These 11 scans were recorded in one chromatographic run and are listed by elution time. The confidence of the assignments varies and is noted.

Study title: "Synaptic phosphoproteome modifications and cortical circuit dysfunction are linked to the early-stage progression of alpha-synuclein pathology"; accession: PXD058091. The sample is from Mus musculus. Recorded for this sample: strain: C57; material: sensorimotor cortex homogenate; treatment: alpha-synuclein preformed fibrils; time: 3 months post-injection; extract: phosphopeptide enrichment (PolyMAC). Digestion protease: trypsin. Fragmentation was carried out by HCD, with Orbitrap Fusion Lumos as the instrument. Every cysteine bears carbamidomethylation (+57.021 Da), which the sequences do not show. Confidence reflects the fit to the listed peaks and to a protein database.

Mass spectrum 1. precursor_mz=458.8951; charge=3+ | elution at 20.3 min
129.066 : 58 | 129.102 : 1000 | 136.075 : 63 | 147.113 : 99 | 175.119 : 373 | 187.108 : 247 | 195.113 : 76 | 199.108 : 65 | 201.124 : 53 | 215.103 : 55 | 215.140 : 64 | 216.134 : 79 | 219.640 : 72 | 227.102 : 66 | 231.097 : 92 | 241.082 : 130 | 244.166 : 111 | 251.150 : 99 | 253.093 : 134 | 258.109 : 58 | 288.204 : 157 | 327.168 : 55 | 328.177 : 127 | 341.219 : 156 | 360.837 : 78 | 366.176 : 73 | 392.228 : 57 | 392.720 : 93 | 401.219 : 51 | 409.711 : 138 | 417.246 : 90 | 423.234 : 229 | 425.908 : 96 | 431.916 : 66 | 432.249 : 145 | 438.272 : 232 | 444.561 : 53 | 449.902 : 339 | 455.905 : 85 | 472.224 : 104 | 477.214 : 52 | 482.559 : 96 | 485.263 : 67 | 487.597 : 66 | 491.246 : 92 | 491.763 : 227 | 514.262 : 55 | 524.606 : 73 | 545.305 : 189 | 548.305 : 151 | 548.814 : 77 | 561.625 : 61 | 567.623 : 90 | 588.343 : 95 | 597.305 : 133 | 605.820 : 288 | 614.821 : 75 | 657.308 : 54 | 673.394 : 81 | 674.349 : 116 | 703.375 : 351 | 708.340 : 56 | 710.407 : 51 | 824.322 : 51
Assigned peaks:
147.113,y1
244.166,y2
341.219,y3
438.272,y4
219.640,y4++
824.322,b8
129.102,y1-H2O
597.305,b7-H3PO4
Peptide: KGTS[Phospho]PGSELPPPK
How sure: 60%
Alternative assignments: KGTSPGS[Phospho]ELPPPK (20%); KGT[Phospho]SPGSELPPPK (10%)
The peaks do not settle the modification site.
Neutral mass: 1373.663 Da

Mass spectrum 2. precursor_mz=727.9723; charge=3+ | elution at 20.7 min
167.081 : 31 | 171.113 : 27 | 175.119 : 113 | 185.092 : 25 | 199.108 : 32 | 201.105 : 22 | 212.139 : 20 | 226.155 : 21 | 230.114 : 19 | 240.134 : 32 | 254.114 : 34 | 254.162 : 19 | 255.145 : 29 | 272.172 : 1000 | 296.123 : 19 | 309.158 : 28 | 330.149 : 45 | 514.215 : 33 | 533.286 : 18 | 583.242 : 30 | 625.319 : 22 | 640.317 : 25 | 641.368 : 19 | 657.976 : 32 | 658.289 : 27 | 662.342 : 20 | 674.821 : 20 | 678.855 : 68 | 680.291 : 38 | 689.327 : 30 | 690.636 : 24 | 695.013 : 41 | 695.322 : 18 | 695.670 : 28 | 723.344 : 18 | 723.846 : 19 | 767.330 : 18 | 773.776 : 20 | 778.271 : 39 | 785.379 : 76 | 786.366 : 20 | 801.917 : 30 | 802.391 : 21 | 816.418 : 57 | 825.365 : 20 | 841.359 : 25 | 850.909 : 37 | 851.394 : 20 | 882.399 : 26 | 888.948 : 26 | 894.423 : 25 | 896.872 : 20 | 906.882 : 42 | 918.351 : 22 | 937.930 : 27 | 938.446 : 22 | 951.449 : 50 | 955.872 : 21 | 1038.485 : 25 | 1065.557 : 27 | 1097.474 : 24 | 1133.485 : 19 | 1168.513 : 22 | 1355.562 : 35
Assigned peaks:
175.119,y1
272.172,y2
785.379,y7
330.149,b3
918.351,b8
1133.485,b10
955.872,b17++
254.162,y2-H2O
255.145,y2-NH3
951.449,y9-H3PO4
1038.485,y10-H3PO4
906.882,b17-H3PO4++
201.105,a2
167.081,internal-SP-H2O
171.113,internal-PT-CO
185.092,internal-SP
199.108,internal-PT
230.114,internal-TQ
514.215,internal-PTAED
Peptide: MPTQSDEEKSPS[Phospho]PTAEDPR
How sure: 80%
Alternative assignments: MPTQSDEEKS[Phospho]PSPTAEDPR (5%)
The peaks do not settle the modification site.
Neutral mass: 2180.895 Da

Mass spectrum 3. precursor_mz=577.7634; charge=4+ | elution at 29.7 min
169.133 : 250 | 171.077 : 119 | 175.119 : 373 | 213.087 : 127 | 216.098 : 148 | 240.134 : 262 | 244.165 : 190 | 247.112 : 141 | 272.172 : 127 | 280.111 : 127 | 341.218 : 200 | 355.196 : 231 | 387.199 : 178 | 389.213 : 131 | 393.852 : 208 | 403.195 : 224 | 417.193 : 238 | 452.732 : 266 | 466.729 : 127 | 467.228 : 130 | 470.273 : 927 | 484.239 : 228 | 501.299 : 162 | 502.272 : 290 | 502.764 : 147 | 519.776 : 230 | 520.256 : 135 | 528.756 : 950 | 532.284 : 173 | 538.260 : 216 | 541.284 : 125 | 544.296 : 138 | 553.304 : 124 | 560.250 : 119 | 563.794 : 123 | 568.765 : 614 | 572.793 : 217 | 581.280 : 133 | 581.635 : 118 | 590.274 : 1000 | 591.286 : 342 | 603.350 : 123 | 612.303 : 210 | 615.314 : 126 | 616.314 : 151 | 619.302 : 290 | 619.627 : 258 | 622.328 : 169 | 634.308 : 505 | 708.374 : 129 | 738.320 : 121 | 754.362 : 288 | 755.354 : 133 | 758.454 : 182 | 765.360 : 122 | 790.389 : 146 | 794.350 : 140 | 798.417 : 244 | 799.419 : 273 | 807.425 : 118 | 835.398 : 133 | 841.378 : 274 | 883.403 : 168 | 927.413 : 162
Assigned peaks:
175.119,y1
470.273,y4
738.320,y6
484.239,y8++
590.274,y10++
393.852,y10+++
355.196,b4
553.304,y5-H3PO4
541.284,y10-H3PO4++
835.398,b9-H3PO4
169.133,a2
538.260,internal-PSAPGQ
Peptide: VPSAPGQES[Phospho]PVPDTKST[Phospho]PPTR
How sure: 65%
Alternative assignments: VPSAPGQES[Phospho]PVPDTKS[Phospho]TPPTR (10%); VPS[Phospho]APGQESPVPDTKST[Phospho]PPTR (10%)
The peaks do not settle the modification site.
Neutral mass: 2307.024 Da

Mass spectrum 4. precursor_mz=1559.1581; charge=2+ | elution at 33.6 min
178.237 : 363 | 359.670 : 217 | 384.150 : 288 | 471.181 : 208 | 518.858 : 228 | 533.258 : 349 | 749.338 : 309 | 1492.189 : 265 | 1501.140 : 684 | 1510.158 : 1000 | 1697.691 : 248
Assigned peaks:
533.258,y4
749.338,y6
384.150,b4
471.181,b5
1510.158,parent-H3PO4++
Peptide: [Gln->pyro-Glu]-QSNASS[Phospho]DVEVEEKETNVSKEDTDQEEK
How sure: 25%
Alternative assignments: [Gln->pyro-Glu]-QSNASSDVEVEEKETNVS[Phospho]KEDTDQEEK (15%); [Gln->pyro-Glu]-QSNASSDVEVEEKET[Phospho]NVSKEDTDQEEK (10%); [Gln->pyro-Glu]-QSNAS[Phospho]SDVEVEEKETNVSKEDTDQEEK (5%)
The peaks do not settle the modification site.
Neutral mass: 3116.302 Da

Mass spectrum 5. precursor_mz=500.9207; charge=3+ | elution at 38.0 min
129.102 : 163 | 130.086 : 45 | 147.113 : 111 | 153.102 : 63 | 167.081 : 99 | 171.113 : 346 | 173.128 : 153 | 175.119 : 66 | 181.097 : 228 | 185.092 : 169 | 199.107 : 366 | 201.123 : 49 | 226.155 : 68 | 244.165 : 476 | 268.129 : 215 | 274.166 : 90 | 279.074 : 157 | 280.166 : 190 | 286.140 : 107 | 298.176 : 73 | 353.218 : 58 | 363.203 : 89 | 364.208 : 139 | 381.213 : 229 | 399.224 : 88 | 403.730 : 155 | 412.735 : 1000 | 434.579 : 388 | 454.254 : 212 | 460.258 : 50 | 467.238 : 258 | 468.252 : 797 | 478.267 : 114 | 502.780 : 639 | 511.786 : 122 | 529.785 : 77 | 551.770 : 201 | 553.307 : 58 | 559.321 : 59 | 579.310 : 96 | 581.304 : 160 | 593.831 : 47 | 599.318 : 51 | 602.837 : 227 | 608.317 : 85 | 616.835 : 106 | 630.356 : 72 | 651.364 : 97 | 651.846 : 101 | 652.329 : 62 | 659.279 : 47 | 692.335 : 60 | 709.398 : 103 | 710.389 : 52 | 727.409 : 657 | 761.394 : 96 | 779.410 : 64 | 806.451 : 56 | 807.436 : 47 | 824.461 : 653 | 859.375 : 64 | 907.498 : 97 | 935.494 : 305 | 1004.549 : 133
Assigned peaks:
147.113,y1
244.165,y2
630.356,y5
727.409,y6
364.208,y6++
824.461,y7
412.735,y7++
551.770,y9++
467.238,y12+++
199.107,b2
286.140,b3
399.224,b4
129.102,y1-H2O
130.086,y1-NH3
226.155,y2-H2O
709.398,y6-H2O
710.389,y6-NH3
806.451,y7-H2O
807.436,y7-NH3
403.730,y7-H2O++
907.498,y8-H3PO4
454.254,y8-H3PO4++
1004.549,y9-H3PO4
502.780,y9-H3PO4++
559.321,y10-H3PO4++
602.837,y11-H3PO4++
651.364,y12-H3PO4++
181.097,b2-H2O
268.129,b3-H2O
381.213,b4-H2O
478.267,b5-H2O
579.310,b6-H3PO4
659.279,b6-H2O
171.113,a2
167.081,internal-PS-H2O
173.128,internal-SL-CO
185.092,internal-PS
201.123,internal-SL
279.074,internal-PT[Phospho]
280.166,internal-PSL-H2O
298.176,internal-PSL
581.304,internal-PPTRE
Peptide: TPSLPT[Phospho]PPTREPK
How sure: 99%
Mods: phosphorylation on T6; Intensity explained: 75%; Neutral mass: 1499.740 Da; Stretches of unproven order: P5-T6, T9-E11

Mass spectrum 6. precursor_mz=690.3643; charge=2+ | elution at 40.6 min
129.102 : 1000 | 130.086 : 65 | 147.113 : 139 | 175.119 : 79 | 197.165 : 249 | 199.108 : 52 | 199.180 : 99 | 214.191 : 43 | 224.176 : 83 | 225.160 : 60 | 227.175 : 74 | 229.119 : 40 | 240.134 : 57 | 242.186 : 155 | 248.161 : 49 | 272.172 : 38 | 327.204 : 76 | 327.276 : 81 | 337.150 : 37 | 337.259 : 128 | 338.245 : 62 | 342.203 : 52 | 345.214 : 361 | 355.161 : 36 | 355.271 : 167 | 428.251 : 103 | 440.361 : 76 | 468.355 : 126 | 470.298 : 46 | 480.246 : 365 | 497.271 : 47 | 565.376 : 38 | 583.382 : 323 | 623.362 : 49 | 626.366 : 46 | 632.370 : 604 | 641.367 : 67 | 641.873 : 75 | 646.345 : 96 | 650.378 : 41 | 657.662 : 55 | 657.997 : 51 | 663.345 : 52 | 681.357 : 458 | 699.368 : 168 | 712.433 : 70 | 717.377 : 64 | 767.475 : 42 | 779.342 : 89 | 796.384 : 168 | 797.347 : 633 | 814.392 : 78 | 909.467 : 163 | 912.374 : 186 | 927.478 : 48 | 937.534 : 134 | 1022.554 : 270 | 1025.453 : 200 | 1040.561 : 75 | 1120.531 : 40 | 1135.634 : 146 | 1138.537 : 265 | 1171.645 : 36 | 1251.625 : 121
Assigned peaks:
147.113,y1
248.161,y2
345.214,y3
797.347,y7
912.374,y8
1025.453,y9
1138.537,y10
1251.625,y11
242.186,b2
355.271,b3
468.355,b4
583.382,b5
767.475,b7
129.102,y1-H2O
130.086,y1-NH3
327.204,y3-H2O
428.251,y4-H3PO4
699.368,y7-H3PO4
779.342,y7-H2O
814.392,y8-H3PO4
927.478,y9-H3PO4
1040.561,y10-H3PO4
1120.531,y10-H2O
224.176,b2-H2O
225.160,b2-NH3
337.259,b3-H2O
338.245,b3-NH3
565.376,b5-H2O
937.534,b9-H3PO4
1135.634,b11-H3PO4
214.191,a2
327.276,a3
440.361,a4
681.357,parent-H2O++
199.108,internal-PT
199.180,internal-LL-CO
227.175,internal-LL
229.119,internal-LD
342.203,internal-LLD
Peptide: KLLLDPSST[Phospho]PTK
How sure: 90%
Alternative assignments: KLLLDPSS[Phospho]TPTK (10%)
The peaks do not settle the modification site.
Mods: phosphorylation on T9; Intensity explained: 68%; Neutral mass: 1378.714 Da; Stretches of unproven order: P6-S7, S8-T9

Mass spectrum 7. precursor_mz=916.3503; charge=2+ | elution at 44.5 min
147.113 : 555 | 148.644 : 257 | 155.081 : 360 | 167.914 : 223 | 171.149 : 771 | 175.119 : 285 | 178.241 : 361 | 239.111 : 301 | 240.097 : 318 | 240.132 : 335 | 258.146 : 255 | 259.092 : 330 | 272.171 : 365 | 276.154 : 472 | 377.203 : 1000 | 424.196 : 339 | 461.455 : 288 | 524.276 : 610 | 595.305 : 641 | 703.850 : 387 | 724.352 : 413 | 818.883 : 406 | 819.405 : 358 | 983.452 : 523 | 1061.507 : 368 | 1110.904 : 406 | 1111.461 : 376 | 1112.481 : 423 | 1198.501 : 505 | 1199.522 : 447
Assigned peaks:
147.113,y1
276.154,y2
377.203,y3
524.276,y4
595.305,y5
724.352,y6
1111.461,y9
1198.501,y10
258.146,y2-H2O
171.149,a2
259.092,internal-EE
Peptide: VVS[Phospho]S[Phospho]TSEEEEAFTEK
How sure: 80%
Alternative assignments: VVS[Phospho]ST[Phospho]SEEEEAFTEK (5%)
The peaks do not settle the modification site.
Neutral mass: 1830.686 Da

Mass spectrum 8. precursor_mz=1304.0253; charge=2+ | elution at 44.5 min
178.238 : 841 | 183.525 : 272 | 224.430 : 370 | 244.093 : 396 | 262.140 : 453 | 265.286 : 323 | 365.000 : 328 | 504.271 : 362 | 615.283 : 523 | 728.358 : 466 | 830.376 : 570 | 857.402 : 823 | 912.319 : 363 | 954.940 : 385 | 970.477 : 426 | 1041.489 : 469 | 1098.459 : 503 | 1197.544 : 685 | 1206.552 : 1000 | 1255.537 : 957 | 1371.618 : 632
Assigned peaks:
262.140,y2
504.271,y4
244.093,b3
728.358,b8
857.402,b9
1041.489,y9-H3PO4
Peptide: GDAAGDKLELSEDS[Phospho]PNS[Phospho]EQELDK
How sure: 75%
Alternative assignments: GDAAGDKLELS[Phospho]EDSPNS[Phospho]EQELDK (10%)
The peaks do not settle the modification site.
Neutral mass: 2606.036 Da

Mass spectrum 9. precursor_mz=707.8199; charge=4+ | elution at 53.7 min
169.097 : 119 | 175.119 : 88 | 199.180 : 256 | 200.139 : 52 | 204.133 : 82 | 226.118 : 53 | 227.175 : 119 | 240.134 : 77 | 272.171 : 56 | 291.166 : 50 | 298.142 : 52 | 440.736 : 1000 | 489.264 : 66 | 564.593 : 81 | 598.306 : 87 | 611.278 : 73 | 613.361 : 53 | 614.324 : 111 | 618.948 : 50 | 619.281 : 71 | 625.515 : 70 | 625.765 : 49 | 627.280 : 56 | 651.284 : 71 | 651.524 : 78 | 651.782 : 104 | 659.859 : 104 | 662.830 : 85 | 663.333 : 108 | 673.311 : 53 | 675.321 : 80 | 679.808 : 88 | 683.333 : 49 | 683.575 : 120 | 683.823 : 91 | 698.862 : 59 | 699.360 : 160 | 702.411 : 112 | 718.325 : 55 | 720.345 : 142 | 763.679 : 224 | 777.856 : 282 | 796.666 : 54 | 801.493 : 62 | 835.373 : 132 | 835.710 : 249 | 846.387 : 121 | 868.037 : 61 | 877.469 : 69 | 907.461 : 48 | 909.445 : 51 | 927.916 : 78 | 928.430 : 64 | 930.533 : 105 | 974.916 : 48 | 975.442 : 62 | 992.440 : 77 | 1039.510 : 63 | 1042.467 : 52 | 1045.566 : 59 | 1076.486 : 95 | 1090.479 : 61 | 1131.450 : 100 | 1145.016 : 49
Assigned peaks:
175.119,y1
611.278,y5
440.736,y7++
598.306,y10++
662.830,y11++
720.345,y12++
777.856,y13++
846.387,y14++
564.593,y14+++
927.916,y15++
618.948,y15+++
992.440,y16++
868.037,y21+++
227.175,b2
1076.486,y18-H3PO4++
1145.016,y19-H3PO4++
199.180,a2
619.281,y15+++ isotope
663.333,y11++ isotope
Peptide: LLSQHS[Phospho]VEYHDDELSDLRGESYR
How sure: 95%
Mods: phosphorylation on S6; Intensity explained: 44%; Neutral mass: 2827.250 Da; Stretches of unproven order: S3-V7, L14-D16, L17-R18, G19-Y22

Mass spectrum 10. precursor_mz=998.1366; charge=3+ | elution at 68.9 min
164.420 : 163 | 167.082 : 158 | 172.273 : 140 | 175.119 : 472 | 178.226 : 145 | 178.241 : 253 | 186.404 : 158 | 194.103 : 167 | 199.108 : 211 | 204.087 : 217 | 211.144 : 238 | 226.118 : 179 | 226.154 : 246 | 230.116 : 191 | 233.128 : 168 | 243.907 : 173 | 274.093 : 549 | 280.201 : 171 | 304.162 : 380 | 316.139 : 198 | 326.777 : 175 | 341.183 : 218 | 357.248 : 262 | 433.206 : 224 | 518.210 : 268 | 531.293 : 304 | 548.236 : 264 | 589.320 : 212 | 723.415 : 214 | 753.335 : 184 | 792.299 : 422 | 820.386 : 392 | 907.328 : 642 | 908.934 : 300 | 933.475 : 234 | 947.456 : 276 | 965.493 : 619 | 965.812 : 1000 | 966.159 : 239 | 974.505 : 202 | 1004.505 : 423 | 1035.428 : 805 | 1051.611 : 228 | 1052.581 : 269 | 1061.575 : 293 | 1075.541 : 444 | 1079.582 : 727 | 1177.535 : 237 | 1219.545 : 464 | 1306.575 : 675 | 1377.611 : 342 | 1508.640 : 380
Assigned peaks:
175.119,y1
304.162,y2
433.206,y3
548.236,y4
792.299,y6
907.328,y7
1035.428,y8
518.210,y8++
1219.545,y10
1306.575,y11
1377.611,y12
1508.640,y13
723.415,b7-H3PO4
1079.582,b11-H3PO4
199.108,internal-TP
211.144,internal-PI
Peptide: AVS[Phospho]EVVRPASTPPIMASAIKDEDDEER
How sure: 95%
Mods: phosphorylation on S3; Intensity explained: 41%; Neutral mass: 2991.388 Da; Stretches of unproven order: A1-I14, A18-I19, E22-D23

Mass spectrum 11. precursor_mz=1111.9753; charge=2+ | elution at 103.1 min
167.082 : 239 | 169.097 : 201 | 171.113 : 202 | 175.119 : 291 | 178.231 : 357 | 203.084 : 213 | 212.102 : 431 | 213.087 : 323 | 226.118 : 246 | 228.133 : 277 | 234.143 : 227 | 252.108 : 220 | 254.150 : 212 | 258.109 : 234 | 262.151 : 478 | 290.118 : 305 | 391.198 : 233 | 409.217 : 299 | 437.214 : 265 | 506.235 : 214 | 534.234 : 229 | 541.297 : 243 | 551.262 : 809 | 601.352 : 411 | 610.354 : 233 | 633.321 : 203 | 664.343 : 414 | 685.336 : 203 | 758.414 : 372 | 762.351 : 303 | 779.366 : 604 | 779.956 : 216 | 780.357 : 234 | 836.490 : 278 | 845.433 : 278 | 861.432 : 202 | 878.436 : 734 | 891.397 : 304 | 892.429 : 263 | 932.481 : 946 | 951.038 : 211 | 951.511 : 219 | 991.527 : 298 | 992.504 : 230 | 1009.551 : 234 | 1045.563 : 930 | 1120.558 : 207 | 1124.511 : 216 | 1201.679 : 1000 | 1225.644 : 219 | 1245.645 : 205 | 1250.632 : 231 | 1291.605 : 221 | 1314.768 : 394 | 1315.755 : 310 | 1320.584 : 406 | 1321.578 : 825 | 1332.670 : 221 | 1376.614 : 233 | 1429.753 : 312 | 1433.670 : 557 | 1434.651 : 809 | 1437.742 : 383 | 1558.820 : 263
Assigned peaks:
175.119,y1
262.151,y2
391.198,y3
633.321,y5
762.351,y6
891.397,y7
203.084,b2
290.118,b3
1320.584,y11-H3PO4
1433.670,y12-H3PO4
Peptide: AMSMASILTNT[Phospho]MEELEESR
How sure: 70%
Alternative assignments: AMSMASILT[Phospho]NTMEELEESR (20%)
The peaks do not settle the modification site.
Neutral mass: 2221.936 Da